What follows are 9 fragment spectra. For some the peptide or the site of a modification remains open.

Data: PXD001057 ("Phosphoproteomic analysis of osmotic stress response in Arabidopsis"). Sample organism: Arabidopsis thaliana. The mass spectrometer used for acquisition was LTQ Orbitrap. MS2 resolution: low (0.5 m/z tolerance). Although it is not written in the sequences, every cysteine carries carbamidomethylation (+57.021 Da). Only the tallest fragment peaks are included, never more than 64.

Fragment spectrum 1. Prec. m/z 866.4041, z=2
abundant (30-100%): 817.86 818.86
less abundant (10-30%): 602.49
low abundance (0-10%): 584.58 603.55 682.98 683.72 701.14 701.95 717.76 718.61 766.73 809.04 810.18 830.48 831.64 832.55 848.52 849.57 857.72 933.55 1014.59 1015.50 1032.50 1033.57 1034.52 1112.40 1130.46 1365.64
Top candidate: unknown

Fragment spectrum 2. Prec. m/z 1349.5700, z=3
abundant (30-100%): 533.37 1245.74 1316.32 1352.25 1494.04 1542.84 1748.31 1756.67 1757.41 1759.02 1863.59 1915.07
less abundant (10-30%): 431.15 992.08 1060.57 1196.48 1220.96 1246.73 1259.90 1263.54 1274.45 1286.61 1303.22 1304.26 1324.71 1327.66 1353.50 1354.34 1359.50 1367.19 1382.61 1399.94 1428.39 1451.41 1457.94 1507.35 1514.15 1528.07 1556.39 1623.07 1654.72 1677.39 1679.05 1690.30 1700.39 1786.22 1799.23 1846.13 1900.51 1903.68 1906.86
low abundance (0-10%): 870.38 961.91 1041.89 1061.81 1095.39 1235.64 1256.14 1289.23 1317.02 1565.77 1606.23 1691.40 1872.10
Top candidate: unidentified

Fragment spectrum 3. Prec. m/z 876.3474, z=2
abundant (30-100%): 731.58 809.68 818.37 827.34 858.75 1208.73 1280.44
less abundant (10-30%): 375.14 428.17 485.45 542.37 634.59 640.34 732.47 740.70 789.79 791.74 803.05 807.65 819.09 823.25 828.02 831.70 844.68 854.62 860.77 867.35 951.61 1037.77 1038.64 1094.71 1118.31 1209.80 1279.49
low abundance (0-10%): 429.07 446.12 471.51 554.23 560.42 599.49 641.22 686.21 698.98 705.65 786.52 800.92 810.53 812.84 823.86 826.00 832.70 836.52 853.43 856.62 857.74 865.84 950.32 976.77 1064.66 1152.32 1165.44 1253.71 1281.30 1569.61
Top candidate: not identified

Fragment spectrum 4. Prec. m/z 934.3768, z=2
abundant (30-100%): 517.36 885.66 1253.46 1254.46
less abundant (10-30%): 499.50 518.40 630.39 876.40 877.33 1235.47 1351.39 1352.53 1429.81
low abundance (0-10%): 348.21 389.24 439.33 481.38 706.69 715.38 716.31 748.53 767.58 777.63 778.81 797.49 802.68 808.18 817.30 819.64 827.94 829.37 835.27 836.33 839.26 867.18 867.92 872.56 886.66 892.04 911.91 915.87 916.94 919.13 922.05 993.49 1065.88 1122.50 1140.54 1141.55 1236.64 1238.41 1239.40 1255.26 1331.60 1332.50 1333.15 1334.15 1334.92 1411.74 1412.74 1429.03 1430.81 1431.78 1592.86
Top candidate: DCYPS[Phospho]TEGTFIPGESK
Probability: 35%
Alternatives: DCYPST[Phospho]EGTFIPGESK (confidence 35%); DCYPSTEGT[Phospho]FIPGESK (confidence 30%)
Source protein: Enhancer of mRNA-decapping protein 4 (VCS, Q9LTT8)
Fragment matches (top candidate): 517.36 [y5] | 630.39 [y6] | 777.63 [y7] | 1429.81 [y13] | 715.38 [y13++] | 1592.86 [y14] | 877.33 [y15++] | 439.33 [b3] | 1238.41 [b10] | 1351.39 [b11] | 499.50 [y5-H2O] | 1331.60 [y13-H3PO4] | 1411.74 [y13-H2O] | 1412.74 [y13-NH3] | 827.94 [y15-H3PO4++] | 835.27 [b7-H3PO4] | 993.49 [b9-H3PO4] | 1140.54 [b10-H3PO4] | 1253.46 [b11-H3PO4] | 885.66 [p-H3PO4++] | 778.81 [y7 iso1] | 1141.55 [b10-H3PO4 iso1] | 1239.40 [b10 iso1] | 1254.46 [b11-H3PO4 iso1] | 1332.50 [y13-H3PO4 iso1] | 1352.53 [b11 iso1] | 1430.81 [y13 iso1]

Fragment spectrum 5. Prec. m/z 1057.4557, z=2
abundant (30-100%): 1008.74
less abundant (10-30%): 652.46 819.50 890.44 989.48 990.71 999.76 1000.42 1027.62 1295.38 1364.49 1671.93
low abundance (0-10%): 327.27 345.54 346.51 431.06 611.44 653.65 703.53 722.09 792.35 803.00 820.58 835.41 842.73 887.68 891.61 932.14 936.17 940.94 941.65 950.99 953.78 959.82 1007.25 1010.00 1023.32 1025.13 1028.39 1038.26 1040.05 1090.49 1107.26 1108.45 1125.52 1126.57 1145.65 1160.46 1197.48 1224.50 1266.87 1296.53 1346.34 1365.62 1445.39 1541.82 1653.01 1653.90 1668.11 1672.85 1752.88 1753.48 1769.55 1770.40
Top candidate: LESNENS[Phospho]DGVVAS[Phospho]PPLPTK
Probability: 75%
Alternatives: LES[Phospho]NENSDGVVAS[Phospho]PPLPTK (confidence 20%)
Fragment matches (top candidate): 652.46 [y6] | 819.50 [y7] | 890.44 [y8] | 989.48 [y9] | 1145.65 [y11] | 1541.82 [y14] | 1125.52 [b10] | 1224.50 [b11] | 1295.38 [b12] | 327.27 [y3-H2O] | 792.35 [y8-H3PO4] | 1027.62 [b10-H3PO4] | 1126.57 [b11-H3PO4] | 1197.48 [b12-H3PO4] | 1364.49 [b13-H3PO4] | 1671.93 [b16-H3PO4] | 1008.74 [p-H3PO4++] | 653.65 [y6 iso1] | 820.58 [y7 iso1] | 1296.53 [b12 iso1] | 1365.62 [b13-H3PO4 iso1] | 1672.85 [b16-H3PO4 iso1]

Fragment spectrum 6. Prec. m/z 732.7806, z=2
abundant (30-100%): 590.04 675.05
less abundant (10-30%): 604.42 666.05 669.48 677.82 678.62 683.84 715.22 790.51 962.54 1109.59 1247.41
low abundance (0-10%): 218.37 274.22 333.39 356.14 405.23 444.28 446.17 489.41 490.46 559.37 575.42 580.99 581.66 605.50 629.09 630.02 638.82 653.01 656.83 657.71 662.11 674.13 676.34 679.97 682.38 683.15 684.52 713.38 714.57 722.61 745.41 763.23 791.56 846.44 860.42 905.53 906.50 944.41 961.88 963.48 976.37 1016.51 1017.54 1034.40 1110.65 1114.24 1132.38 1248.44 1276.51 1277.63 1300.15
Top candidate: STS[Phospho]FGDGEDGVDAK
Probability: 95%
Molecular formula: C56H86N15O29P; Backbone bonds with an ion: 9 of 13; Source protein: Pathogen-associated molecular patterns-induced protein A70 (A70, F4K956); Order taken from the database: S1-T2, G7-E8, G10-V11, A13-K14
Fragment matches: 218.37 [y2] | 333.39 [y3] | 489.41 [y5] | 604.42 [y6] | 790.51 [y8] | 905.53 [y9] | 962.54 [y10] | 1109.59 [y11] | 1276.51 [y12] | 638.82 [y12++] | 356.14 [b3] | 976.37 [b9] | 1132.38 [b11] | 1247.41 [b12] | 590.04 [y12-H3PO4++] | 405.23 [b4-H3PO4] | 1034.40 [b11-H3PO4] | 683.84 [p-H3PO4++] | 490.46 [y5 iso1] | 605.50 [y6 iso1] | 791.56 [y8 iso1] | 906.50 [y9 iso1] | 963.48 [y10 iso1] | 1110.65 [y11 iso1] | 1248.44 [b12 iso1] | 1277.63 [y12 iso1]

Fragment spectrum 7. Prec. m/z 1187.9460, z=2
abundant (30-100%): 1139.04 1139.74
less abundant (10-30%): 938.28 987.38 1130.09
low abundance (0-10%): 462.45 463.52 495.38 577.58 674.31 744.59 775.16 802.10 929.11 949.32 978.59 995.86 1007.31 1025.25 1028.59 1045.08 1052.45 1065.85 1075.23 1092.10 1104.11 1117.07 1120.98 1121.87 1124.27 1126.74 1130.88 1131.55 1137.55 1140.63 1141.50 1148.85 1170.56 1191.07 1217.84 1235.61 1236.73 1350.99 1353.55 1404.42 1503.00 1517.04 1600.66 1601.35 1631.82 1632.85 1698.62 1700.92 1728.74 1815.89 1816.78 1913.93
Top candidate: SSIDGAEDSYDGRYDS[Phospho]DGEEK
Probability: 99%
Molecular formula: C92H136N25O47P; Backbone bonds with an ion: 5 of 20; Order taken from the database: S1-D8, S9-D11, G12-R13, Y14-D15, S16-D17, G18-K21
Fragment matches: 462.45 [y4] | 744.59 [y6] | 1235.61 [y10] | 1600.66 [y13] | 1353.55 [b13] | 1631.82 [b15] | 1137.55 [y10-H3PO4] | 1503.00 [y13-H3PO4] | 938.28 [y17-H3PO4++] | 995.86 [y18-H3PO4++] | 1700.92 [b16-H3PO4] | 1815.89 [b17-H3PO4] | 1139.04 [p-H3PO4++] | 463.52 [y4 iso1] | 1236.73 [y10 iso1] | 1632.85 [b15 iso1] | 1816.78 [b17-H3PO4 iso1]

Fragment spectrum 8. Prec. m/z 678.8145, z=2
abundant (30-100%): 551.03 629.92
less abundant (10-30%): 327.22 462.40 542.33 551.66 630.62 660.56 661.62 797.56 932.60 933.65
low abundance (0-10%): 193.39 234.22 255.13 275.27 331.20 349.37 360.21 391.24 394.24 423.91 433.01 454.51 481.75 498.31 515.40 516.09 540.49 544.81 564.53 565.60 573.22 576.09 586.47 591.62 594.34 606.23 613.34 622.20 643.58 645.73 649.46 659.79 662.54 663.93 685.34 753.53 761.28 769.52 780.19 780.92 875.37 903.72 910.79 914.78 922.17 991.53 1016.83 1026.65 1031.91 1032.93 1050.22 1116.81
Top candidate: SAS[Phospho]VGNWILDSK
Probability: 55%
Alternatives: S[Phospho]ASVGNWILDSK (confidence 45%)
Fragment matches (top candidate): 234.22 [y2] | 349.37 [y3] | 462.40 [y4] | 761.28 [y6] | 932.60 [y8] | 331.20 [y3-H2O] | 551.03 [y10-H3PO4++] | 327.22 [b4-H3PO4] | 498.31 [b6-H3PO4] | 797.56 [b8-H3PO4] | 991.53 [b9-NH3] | 629.92 [p-H3PO4++] | 933.65 [y8 iso1]

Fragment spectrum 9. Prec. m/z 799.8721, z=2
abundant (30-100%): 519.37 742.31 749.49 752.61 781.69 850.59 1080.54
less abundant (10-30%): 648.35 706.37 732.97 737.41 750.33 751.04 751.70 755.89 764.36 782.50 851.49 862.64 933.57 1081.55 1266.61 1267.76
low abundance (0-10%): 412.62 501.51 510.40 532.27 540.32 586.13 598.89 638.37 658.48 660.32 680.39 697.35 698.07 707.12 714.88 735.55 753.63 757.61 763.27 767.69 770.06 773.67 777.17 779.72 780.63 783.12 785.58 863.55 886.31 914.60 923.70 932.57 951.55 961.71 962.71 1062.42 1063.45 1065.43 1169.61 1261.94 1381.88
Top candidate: AVS[Phospho]ATKVITEGEDQA
Probability: 80%
Alternatives: AVSAT[Phospho]KVITEGEDQA (confidence 15%)
Fragment matches (top candidate): 519.37 [y5] | 648.35 [y6] | 749.49 [y7] | 862.64 [y8] | 961.71 [y9] | 714.88 [y13++] | 764.36 [y14++] | 510.40 [b5] | 638.37 [b6] | 737.41 [b7] | 850.59 [b8] | 951.55 [b9] | 1080.54 [b10] | 1266.61 [b12] | 1381.88 [b13] | 540.32 [b6-H3PO4] | 752.61 [b8-H3PO4] | 933.57 [b9-H2O] | 923.70 [a9] | 751.04 [p-H3PO4++] | 750.33 [y7 iso1] | 753.63 [b8-H3PO4 iso1] | 851.49 [b8 iso1] | 863.55 [y8 iso1] | 1081.55 [b10 iso1] | 1267.76 [b12 iso1]